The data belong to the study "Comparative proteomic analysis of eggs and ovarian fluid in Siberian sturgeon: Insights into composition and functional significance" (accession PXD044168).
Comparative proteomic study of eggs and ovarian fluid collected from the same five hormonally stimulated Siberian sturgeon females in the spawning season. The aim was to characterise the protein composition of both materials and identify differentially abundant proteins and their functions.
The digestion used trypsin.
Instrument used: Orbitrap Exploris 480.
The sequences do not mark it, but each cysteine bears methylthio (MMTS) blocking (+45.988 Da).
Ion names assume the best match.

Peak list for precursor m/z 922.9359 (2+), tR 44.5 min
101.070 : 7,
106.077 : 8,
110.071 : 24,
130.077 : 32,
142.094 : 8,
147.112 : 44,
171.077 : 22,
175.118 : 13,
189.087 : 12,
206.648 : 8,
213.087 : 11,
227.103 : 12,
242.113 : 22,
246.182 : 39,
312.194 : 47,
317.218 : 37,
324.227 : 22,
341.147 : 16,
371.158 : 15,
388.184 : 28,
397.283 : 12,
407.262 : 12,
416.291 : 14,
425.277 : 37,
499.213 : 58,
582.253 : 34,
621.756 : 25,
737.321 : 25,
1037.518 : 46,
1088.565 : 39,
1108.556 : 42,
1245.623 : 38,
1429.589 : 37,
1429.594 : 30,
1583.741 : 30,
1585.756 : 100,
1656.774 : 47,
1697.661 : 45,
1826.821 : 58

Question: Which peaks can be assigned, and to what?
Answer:
  110.071 imm. H
  147.112 y1
  171.077 b2-18
  189.087 b2
  227.103 internal-PE
  242.113 b3-18
  246.182 y2
  317.218 y3
  341.147 internal-PEN
  416.291 y4
  582.253 b6-18
  737.321 b7
  1037.518 y10
  1108.556 y11
  1245.623 y12
  1429.589 b14
  1585.756 y15
  1656.774 y16

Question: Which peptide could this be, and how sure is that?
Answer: STAPENHALSSACNVAVK (confidence 99%)

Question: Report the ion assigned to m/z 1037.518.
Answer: The ion y10 gives the peak at m/z 1037.518; it corresponds to the last 10 residues (LSSACNVAVK), charge 1+.

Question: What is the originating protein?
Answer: Vitellogenin (W6I1T1, Acipenser ruthenus), residues 379 to 396 (not unique: other genes encoding it, 2).